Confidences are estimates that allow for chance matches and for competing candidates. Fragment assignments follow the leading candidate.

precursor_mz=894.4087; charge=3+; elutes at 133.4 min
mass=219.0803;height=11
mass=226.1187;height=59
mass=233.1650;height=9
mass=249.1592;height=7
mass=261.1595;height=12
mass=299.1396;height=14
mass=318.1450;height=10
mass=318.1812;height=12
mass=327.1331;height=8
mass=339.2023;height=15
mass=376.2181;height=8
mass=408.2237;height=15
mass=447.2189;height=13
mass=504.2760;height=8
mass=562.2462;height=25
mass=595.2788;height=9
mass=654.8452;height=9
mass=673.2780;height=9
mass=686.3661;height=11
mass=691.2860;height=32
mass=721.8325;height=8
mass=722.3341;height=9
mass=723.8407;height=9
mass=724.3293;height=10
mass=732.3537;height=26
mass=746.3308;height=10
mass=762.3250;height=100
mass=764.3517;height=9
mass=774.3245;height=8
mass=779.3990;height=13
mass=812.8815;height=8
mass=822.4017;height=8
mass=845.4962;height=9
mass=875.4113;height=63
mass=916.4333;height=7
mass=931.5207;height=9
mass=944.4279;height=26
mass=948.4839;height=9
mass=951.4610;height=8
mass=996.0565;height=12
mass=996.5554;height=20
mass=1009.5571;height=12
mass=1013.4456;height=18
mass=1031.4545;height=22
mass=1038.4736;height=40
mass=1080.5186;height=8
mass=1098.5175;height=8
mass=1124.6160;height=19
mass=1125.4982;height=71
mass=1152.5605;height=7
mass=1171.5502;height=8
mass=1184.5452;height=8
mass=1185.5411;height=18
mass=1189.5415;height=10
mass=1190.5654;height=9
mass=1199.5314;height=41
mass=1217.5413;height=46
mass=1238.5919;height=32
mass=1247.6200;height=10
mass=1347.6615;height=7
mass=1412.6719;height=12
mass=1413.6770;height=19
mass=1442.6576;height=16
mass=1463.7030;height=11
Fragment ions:
318.18 y3
447.22 y4
562.25 y5
691.29 y6
762.33 y7
875.41 y8
1038.47 y9
1125.50 y10
1238.59 y11
1463.70 y13
732.35 y13 2+
327.13 b2
774.32 b5
944.43 b7
1031.45 b8
1217.54 b9
1442.66 b11
721.83 b11 2+
673.28 y6-H2O
723.84 y13-NH3 2+
1013.45 b8-H2O
1199.53 b9-H2O
812.88 b13-H2O 2+
299.14 a2
746.33 a5
916.43 a7
1189.54 a9
226.12 PQ internal
339.20 PQL internal
722.33 b11 2+ M+1
Plausible peptides:
- YYFYHGLSWPQLSYIAEDENGK as its M+1 isotope: probable
PTMs: none; Source protein: N-alpha-acetyltransferase 10 (NAA10, P41227); Position in protein: 30-51; Protein's organism: Homo sapiens; Measured neutral mass: 2680.204 Da (M+1 peak)

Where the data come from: The sample was sourced from Homo sapiens. The sample: run type: fraction series; material: cell lysate tryptic digest; method: 2D SCX-RP UHPLC-MS/MS, long gradients; fraction: SCX 100 mM salt step. Cleaved with trypsin. Fragmentation was carried out by HCD.